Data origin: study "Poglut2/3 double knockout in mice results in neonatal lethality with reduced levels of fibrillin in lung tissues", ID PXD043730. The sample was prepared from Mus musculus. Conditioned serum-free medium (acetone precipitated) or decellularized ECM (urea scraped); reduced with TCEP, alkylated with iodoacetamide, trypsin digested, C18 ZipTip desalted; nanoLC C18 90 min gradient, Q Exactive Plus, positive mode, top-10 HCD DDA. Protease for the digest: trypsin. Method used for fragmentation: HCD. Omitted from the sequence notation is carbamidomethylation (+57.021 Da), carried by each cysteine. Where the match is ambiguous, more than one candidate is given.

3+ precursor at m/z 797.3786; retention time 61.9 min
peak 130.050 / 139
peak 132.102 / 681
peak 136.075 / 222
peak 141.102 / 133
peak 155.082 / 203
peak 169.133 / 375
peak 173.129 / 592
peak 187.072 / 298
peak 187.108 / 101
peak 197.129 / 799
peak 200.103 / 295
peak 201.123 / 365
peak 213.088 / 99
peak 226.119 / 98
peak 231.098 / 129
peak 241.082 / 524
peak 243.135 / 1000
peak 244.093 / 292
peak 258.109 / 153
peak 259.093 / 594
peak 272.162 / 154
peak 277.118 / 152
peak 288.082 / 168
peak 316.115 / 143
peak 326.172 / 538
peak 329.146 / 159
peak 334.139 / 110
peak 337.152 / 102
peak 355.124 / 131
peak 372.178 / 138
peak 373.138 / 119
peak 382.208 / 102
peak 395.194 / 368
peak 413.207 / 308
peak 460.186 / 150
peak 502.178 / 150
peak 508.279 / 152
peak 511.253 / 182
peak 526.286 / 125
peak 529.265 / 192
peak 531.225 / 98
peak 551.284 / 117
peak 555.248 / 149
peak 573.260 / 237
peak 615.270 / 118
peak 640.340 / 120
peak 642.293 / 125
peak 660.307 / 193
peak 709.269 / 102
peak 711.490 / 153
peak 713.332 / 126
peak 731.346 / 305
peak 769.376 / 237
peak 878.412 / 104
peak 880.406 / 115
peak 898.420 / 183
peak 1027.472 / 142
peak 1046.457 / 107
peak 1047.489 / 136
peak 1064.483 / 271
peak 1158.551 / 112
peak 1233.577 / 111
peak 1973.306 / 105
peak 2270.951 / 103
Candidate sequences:
1. SLAQEMAFEGPAPVESLGGEEEI, probability 90%
PTMs: none
Theoretical neutral mass: 2389.0995 Da
Precursor error: +6.0 ppm
Backbone bonds with an ion: 9 of 22
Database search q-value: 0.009
Order not shown by the fragments: S1-L2, Q4-E5, E9-G10, P11-A12, P13-E22
Fragment matches:
y1 132.10
y11 1158.55
b2 201.12
b3 272.16
b5 529.27
b6 660.31
b7 731.35
b8 878.41
b10 1064.48
y2-H2O 243.14
y3-H2O 372.18
y6-H2O 615.27
b4-H2O 382.21
b5-H2O 511.25
b6-H2O 642.29
b7-H2O 713.33
b10-H2O 1046.46
a2 173.13
int GPA 226.12
int GGE 244.09
int GEE 316.12
int PVE 326.17
int AQE 329.15
int FEG 334.14
int GGEE 373.14
int PVES 413.21
int AQEM 460.19
int PVESL 526.29